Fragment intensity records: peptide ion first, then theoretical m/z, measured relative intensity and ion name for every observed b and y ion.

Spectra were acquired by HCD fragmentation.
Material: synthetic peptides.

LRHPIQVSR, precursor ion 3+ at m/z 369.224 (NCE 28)
175.1190 ... 38 = y1
204.1293 ... 6 = b3²⁺
252.6557 ... 8 = b4²⁺
262.1510 ... 14 = y2
270.1924 ... 22 = b2
350.2110 ... 31 = y6²⁺
361.2194 ... 31 = y3
373.2270 ... 10 = b6²⁺
407.2514 ... 74 = b3
489.2780 ... 100 = y4
496.7910 ... 7 = y8²⁺
602.3621 ... 17 = y5
617.3882 ... 8 = b5
699.4148 ... 10 = y6

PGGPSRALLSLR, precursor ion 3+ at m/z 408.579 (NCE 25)
155.0815 ... 4 = b2
175.1190 ... 1 = y1
212.1030 ... 1 = b3
368.7086 ... 1 = b8²⁺
375.2350 ... 2 = y3
488.3191 ... 2 = y4
506.8167 ... 5 = y9²⁺
535.3275 ... 22 = y10²⁺
563.8382 ... 100 = y11²⁺

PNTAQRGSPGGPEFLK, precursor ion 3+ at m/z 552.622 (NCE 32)
147.1128 ... 38 = y1
212.1030 ... 31 = b2
260.1969 ... 16 = y2
313.1506 ... 6 = b3
317.1840 ... 1 = y5²⁺
334.6774 ... 1 = b6²⁺
384.1878 ... 6 = b4
406.7041 ... 6 = b8²⁺
407.2653 ... 10 = y3
422.7318 ... 15 = y8²⁺
455.2305 ... 4 = b9²⁺
466.2478 ... 8 = y9²⁺
512.2463 ... 7 = b5
572.8091 ... 3 = y11²⁺
625.2996 ... 23 = b13²⁺
633.3607 ... 4 = y5
636.8384 ... 11 = y12²⁺
672.3569 ... 24 = y13²⁺
698.8339 ... 7 = b14²⁺
722.8808 ... 69 = y14²⁺
747.4036 ... 12 = y7
755.3759 ... 2 = b15²⁺
779.9023 ... 100 = y15²⁺
812.4009 ... 11 = b8
844.4564 ... 21 = y8
931.4883 ... 5 = y9
988.5098 ... 2 = y10
1023.4966 ... 2 = b11
1249.5920 ... 3 = b13

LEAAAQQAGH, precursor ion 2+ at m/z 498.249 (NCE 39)
156.0768 ... 57 = y1
213.0982 ... 52 = y2
243.1339 ... 100 = b2
270.6299 ... 2 = y5²⁺
284.1353 ... 43 = y3
306.1484 ... 2 = y6²⁺
314.1711 ... 24 = b3
412.1939 ... 11 = y4
540.2525 ... 4 = y5
611.2896 ... 13 = y6
682.3267 ... 8 = y7
753.3638 ... 12 = y8
882.4064 ... 2 = y9

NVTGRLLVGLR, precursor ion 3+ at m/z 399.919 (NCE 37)
175.1190 ... 100 = y1
214.1186 ... 8 = b2
222.6501 ... 1 = y4²⁺
288.2030 ... 7 = y2
345.2245 ... 77 = y3
413.7847 ... 3 = y7²⁺
427.2664 ... 6 = b8²⁺
442.2954 ... 42 = y8²⁺
444.2929 ... 62 = y4
492.8193 ... 84 = y9²⁺
528.2889 ... 2 = b5
542.3535 ... 11 = y10²⁺
557.3770 ... 37 = y5
670.4610 ... 35 = y6

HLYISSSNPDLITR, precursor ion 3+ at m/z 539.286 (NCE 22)
175.1190 ... 2 = y1
251.1503 ... 5 = b2
276.1666 ... 7 = y2
307.6685 ... 5 = b5²⁺
357.7109 ... 100 = y6²⁺
389.2507 ... 14 = y3
414.2136 ... 4 = b3
414.7323 ... 10 = y7²⁺
451.7220 ... 1 = b8²⁺
458.2484 ... 1 = y8²⁺
502.3347 ... 13 = y4
527.2977 ... 17 = b4
557.7618 ... 1 = b10²⁺
614.3297 ... 10 = b5
617.3617 ... 12 = y5
683.3541 ... 9 = y12²⁺
701.3617 ... 9 = b6
714.4145 ... 73 = y6
788.3937 ... 10 = b7
828.4574 ... 7 = y7
902.4366 ... 19 = b8
915.4894 ... 1 = y8
1114.5164 ... 1 = b10

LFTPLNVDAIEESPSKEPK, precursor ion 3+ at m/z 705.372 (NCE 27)
147.1128 ... 1 = y1
244.1656 ... 22 = y2
261.1598 ... 44 = b2
343.1976 ... 3 = y6²⁺
362.2074 ... 17 = b3
373.2082 ... 2 = y3
386.7136 ... 4 = y7²⁺
515.7562 ... 2 = y9²⁺
572.2982 ... 2 = y10²⁺
588.3351 ... 1 = y5
607.8168 ... 3 = y11²⁺
665.3303 ... 5 = y12²⁺
685.3879 ... 11 = y6
686.3872 ... 3 = b6
714.8644 ... 4 = y13²⁺
771.8859 ... 21 = y14²⁺
828.4280 ... 15 = y15²⁺
876.9543 ... 100 = y16²⁺
901.4625 ... 8 = y8
927.4782 ... 72 = y17²⁺
1001.0124 ... 7 = y18²⁺
1030.5051 ... 12 = y9
1143.5892 ... 5 = y10
1214.6263 ... 5 = y11
1329.6532 ... 8 = y12
1428.7217 ... 2 = y13
1429.7209 ... 2 = b13
1542.7646 ... 2 = y14

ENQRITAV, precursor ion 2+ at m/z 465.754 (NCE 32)
118.0863 ... 100 = y1
189.1234 ... 70 = y2
244.0928 ... 6 = b2
264.6299 ... 3 = b4²⁺
290.1711 ... 6 = y3
371.6957 ... 4 = b6²⁺
528.2525 ... 40 = b4
559.3562 ... 29 = y5
641.3365 ... 18 = b5
687.4148 ... 55 = y6
742.3842 ... 42 = b6
801.4577 ... 18 = y7
813.4213 ... 46 = b7

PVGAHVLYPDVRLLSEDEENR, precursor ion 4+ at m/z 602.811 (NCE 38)
175.1190 ... 11 = y1
197.1284 ... 5 = b2
231.6266 ... 23 = b5²⁺
254.1499 ... 4 = b3
281.1608 ... 22 = b6²⁺
289.1619 ... 20 = y2
325.1870 ... 8 = b4
337.7029 ... 7 = b7²⁺
418.2045 ... 7 = y3
462.2459 ... 54 = b5
524.5935 ... 1 = y13³⁺
547.2471 ... 20 = y4
561.3143 ... 19 = b6
630.8126 ... 2 = y10²⁺
662.2740 ... 7 = y5
674.3984 ... 8 = b7
680.3468 ... 100 = y11²⁺
737.8602 ... 9 = y12²⁺
786.3867 ... 28 = y13²⁺
791.3166 ... 2 = y6
837.4617 ... 1 = b8
867.9183 ... 17 = y14²⁺
878.3486 ... 9 = y7
924.4603 ... 18 = y15²⁺
973.9945 ... 8 = y16²⁺
991.4327 ... 5 = y8
1104.5167 ... 6 = y9

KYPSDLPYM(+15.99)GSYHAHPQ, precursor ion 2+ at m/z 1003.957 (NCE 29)
147.0764 ... 6 = y1
244.1292 ... 89 = y2
292.1656 ... 14 = b2
381.1881 ... 19 = y3
389.2183 ... 1 = b3
452.2252 ... 8 = y4
476.2504 ... 2 = b4
589.2841 ... 10 = y5
591.2773 ... 20 = b5
652.2798 ... 22 = y11²⁺
704.3614 ... 21 = b6
708.8219 ... 9 = y12²⁺
752.3475 ... 5 = y6
766.3354 ... 3 = y13²⁺
778.3480 ... 6 = b13²⁺
809.8514 ... 3 = y14²⁺
813.8665 ... 10 = b14²⁺
839.3795 ... 4 = y7
858.3777 ... 100 = y15²⁺
882.3959 ... 31 = b15²⁺
896.4009 ... 16 = y8
930.9223 ... 5 = b16²⁺
939.9094 ... 19 = y16²⁺
964.4775 ... 2 = b8
1043.4364 ... 6 = y9
1111.5128 ... 1 = b9
1168.5343 ... 1 = b10
1206.4996 ... 4 = y10
1303.5525 ... 42 = y11
1416.6365 ... 6 = y12

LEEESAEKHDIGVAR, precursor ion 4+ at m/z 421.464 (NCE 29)
173.1159 ... 1 = y3²⁺
175.1190 ... 9 = y1
243.1339 ... 22 = b2
246.1561 ... 14 = y2
258.1686 ... 2 = y5²⁺
345.2245 ... 9 = y3
365.8683 ... 3 = y10³⁺
372.1765 ... 3 = b3
384.2116 ... 18 = y7²⁺
390.1754 ... 6 = b10³⁺
394.8790 ... 13 = y11³⁺
402.2459 ... 100 = y4
437.8932 ... 3 = y12³⁺
448.2591 ... 15 = y8²⁺
480.9074 ... 7 = y13³⁺
501.2191 ... 2 = b4
512.7803 ... 18 = y9²⁺
515.3300 ... 34 = y5
523.9216 ... 8 = y14³⁺
527.2460 ... 1 = b9²⁺
548.2989 ... 23 = y10²⁺
584.7595 ... 17 = b10²⁺
588.2512 ... 1 = b5
591.8149 ... 58 = y11²⁺
630.3569 ... 29 = y6
656.3362 ... 35 = y12²⁺
720.8575 ... 5 = y13²⁺
767.4158 ... 20 = y7
895.5108 ... 4 = y8